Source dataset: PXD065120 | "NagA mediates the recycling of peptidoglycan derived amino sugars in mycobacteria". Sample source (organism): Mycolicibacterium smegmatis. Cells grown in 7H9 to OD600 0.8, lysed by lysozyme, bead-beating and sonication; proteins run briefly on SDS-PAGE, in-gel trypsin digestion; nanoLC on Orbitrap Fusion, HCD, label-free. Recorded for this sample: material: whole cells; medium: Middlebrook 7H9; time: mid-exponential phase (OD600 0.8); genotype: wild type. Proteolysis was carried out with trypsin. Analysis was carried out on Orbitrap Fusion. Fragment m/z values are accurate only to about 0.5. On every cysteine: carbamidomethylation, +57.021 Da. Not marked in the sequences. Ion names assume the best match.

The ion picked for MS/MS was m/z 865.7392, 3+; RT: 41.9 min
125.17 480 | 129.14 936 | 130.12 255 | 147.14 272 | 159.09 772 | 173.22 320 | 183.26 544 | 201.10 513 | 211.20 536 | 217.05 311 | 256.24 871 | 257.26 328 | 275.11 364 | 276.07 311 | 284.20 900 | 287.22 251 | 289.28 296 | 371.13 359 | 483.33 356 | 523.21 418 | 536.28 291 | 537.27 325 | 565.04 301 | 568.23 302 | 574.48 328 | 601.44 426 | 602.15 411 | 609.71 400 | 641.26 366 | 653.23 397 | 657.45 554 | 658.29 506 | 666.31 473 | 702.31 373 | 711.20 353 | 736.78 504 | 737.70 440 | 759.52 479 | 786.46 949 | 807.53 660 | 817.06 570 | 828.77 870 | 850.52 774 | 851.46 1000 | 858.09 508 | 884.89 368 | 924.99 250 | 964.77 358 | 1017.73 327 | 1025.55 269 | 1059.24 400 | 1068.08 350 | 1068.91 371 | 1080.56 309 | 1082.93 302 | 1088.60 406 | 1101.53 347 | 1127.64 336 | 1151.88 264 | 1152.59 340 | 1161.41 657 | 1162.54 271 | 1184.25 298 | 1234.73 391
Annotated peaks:
y_1 +K: 147.14
y_2 +K: 275.11
y_4 +TM(ox): 523.21
y_7 +PDD: 850.52
y_9 +DD: 1080.56
b_2 +IP: 211.20
b_7: 851.46
b_9 +LH: 1101.53
b_11 2+ +TE: 666.31
b_20 2+: 1161.41
y_1-H2O: 129.14
y_20-H2O 2+: 1184.25
a_2: 183.26
b_20-H2O 2+ or y_10: 1151.88
W immonium: 159.09
Possible identities: {"IPWSTEHLHTELADDPDDTM(ox)KK": "almost certain"}
PTMs: oxidation on M20 | Molecular formula: C112H171N29O40S | Precursor error: -0.0 ppm | Share of listed intensity explained: 28% | Cleavages seen: 9 of 21 | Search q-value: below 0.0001 | Organism: Mycolicibacterium smegmatis | Neutral mass: 2594.196 Da | Stretches of unproven order: I1-P2, W3-H7, L8-H9, T10-E11, L12-A13, P16-D18, T19-M20